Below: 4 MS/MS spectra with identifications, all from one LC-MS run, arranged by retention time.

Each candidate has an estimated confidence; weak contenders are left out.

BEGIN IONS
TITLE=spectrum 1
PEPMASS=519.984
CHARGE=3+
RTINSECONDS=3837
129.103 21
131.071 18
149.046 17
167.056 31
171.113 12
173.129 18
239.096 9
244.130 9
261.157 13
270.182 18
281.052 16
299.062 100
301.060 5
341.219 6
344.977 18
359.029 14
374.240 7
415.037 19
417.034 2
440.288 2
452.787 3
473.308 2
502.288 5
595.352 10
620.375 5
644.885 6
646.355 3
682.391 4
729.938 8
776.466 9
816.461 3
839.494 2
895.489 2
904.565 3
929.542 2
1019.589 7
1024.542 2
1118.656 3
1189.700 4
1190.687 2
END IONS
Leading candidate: VGLVAVDKGVFVLNK (99%)
PTMs: none
Chemical formula: C73H124N18O19
Monoisotopic mass: 1556.9290 Da
Intensity explained: 32%
Bond coverage: 12 of 14
Taxon: Bos taurus
Fragment assignments:
ion	m/z
a2	129.103
b3	270.182
y2	261.157
y11^2	595.352
y2-NH3	244.130
y7	776.466
y14^2	729.938
y9	1019.589
y3	374.240
GLVA internal	341.219
y12^2	644.885
y5	620.375
y11	1189.700
y10	1118.656
y8	904.565
y8^2	452.787
y4	473.308
b9	839.494
b5	440.288

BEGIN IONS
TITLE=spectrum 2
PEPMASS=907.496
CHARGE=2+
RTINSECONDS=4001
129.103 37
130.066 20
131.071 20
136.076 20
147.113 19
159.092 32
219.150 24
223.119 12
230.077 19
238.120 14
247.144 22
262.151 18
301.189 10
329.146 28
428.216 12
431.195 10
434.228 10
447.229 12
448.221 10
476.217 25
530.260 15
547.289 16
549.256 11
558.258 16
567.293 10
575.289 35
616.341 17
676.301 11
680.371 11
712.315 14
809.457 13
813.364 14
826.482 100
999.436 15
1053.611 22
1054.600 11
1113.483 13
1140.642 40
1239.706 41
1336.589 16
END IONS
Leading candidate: FVDNVVSGGIPINQNIK (99%)
PTMs: none
Chemical formula: C81H132N22O25
Monoisotopic mass: 1812.9734 Da
Intensity explained: 63%
Bond coverage: 8 of 16
Taxon: Plasmodium falciparum
Fragment assignments:
ion	m/z
y7	826.482
y12	1239.706
y11	1140.642
y1-H2O	129.103
b5	575.289
VDN internal	329.146
b4	476.217
a2	219.150
y10	1053.611
b2	247.144
y1	147.113
DN internal	230.077
y5	616.341
b5-NH3	558.258
a5	547.289
y7-NH3	809.457
VDNV internal	428.216
PINQNI internal	680.371
a4	448.221
PINQN internal	567.293

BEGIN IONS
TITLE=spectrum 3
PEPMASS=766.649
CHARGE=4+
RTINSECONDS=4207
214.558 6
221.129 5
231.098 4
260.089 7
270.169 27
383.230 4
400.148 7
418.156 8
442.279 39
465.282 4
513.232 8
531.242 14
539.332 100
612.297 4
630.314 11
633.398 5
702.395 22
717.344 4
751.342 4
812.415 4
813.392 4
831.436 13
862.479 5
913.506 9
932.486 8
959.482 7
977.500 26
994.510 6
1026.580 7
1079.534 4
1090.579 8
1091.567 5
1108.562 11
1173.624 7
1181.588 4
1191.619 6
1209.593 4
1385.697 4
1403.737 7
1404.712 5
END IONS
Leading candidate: SGDSALVSLEPKKPM(ox)VVETFTEYPPLGR (90%)
PTMs: oxidation on M15
Chemical formula: C137H219N33O44S
Monoisotopic mass: 3062.5634 Da
Intensity explained: 69%
Bond coverage: 11 of 27
Taxon: Plasmodium falciparum
Fragment assignments:
ion	m/z
y5	539.332
y4	442.279
y5^2	270.169
y6	702.395
b6	531.242
y7	831.436
b7	630.314
b21-NH3^2	1108.562
b5	418.156
b6-H2O	513.232
y8	932.486
b3	260.089
b10	959.482
b5-H2O	400.148
ET internal	231.098
b8	717.344
b7-H2O	612.297
b9-H2O	812.415
b22^2	1181.588
Probably mixed in: IITHPNFNGNTLDNDIM(ox)LIK (3+), giving b4 465.282, y5 633.398, y8 977.500, b9 994.510, y9 1090.579

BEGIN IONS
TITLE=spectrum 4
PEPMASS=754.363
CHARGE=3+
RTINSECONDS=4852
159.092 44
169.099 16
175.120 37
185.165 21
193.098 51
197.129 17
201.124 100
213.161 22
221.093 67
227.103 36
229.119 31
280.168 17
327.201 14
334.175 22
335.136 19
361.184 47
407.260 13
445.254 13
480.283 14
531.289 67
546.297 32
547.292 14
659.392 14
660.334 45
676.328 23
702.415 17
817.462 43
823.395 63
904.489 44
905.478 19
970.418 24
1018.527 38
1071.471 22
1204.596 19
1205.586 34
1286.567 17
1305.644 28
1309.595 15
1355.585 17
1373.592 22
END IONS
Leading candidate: DLYGNIVLSGGTTM(ox)YEGIGER (99%)
PTMs: oxidation on M14
Chemical formula: C97H153N25O35S
Monoisotopic mass: 2260.0682 Da
Intensity explained: 61%
Bond coverage: 11 of 20
Taxon: Plasmodium falciparum
Fragment assignments:
ion	m/z
a2	201.124
YG internal	221.093
y5	531.289
y7	823.395
YG-CO internal	193.098
y3	361.184
y6	660.334
y1	175.120
b2	229.119
y8	970.418
b6	676.328
y9	1071.471
y13	1373.592
LYG internal	334.175
IV internal	213.161
IV-CO internal	185.165
YGN internal	335.136
y13-H2O	1355.585
y12	1286.567
y13-CH4SO	1309.595
NIV internal	327.201

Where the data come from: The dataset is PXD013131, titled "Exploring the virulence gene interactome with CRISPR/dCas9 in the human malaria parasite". The sample under study is from Plasmodium falciparum 3D7. Sample conditions: strain: 3D7. Peptides were produced with trypsin as the protease. Run on Q Exactive HF-X, fragmented with HCD.